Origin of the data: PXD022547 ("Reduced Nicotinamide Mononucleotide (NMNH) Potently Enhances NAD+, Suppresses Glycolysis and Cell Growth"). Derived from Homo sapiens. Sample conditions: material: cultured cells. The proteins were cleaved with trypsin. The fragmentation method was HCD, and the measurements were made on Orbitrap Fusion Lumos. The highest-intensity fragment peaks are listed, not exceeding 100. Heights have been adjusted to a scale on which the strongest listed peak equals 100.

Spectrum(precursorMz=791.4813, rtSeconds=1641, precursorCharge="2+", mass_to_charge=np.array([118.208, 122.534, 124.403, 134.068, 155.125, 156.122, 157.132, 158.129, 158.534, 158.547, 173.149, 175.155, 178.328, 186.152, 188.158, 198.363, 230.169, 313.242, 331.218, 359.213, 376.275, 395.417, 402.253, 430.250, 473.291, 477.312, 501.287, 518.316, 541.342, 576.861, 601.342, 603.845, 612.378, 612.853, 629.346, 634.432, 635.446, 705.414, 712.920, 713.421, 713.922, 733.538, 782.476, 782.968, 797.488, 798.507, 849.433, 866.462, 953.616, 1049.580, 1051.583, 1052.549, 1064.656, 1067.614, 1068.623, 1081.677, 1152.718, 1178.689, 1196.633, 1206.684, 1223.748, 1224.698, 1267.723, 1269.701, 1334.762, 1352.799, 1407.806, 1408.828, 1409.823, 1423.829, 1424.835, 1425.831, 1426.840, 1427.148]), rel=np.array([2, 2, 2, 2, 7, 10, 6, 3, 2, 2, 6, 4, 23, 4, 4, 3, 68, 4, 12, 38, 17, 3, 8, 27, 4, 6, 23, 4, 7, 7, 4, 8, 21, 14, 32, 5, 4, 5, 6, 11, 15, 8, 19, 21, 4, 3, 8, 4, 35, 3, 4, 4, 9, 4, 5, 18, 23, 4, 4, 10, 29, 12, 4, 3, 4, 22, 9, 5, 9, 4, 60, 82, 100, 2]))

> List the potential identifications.
(tmt)-EAAQYGK(tmt)K(tmt)
ID confidence: confident

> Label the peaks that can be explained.
230.169	whole tag
331.218	a1
359.213	b1
376.275	y1
402.253	a2
430.250	b2
473.291	a3
477.312	y4(2+)
501.287	b3
541.342	y5(2+)
576.861	y6(2+)
603.845	b7(2+)
612.378	y7(2+)
629.346	b4
733.538	y2
782.476	precursor-18(2+)
782.968	precursor-17(2+)
849.433	b6
953.616	y4
1064.656	y5-17
1081.677	y5
1152.718	y6
1178.689	a7
1206.684	b7
1223.748	y7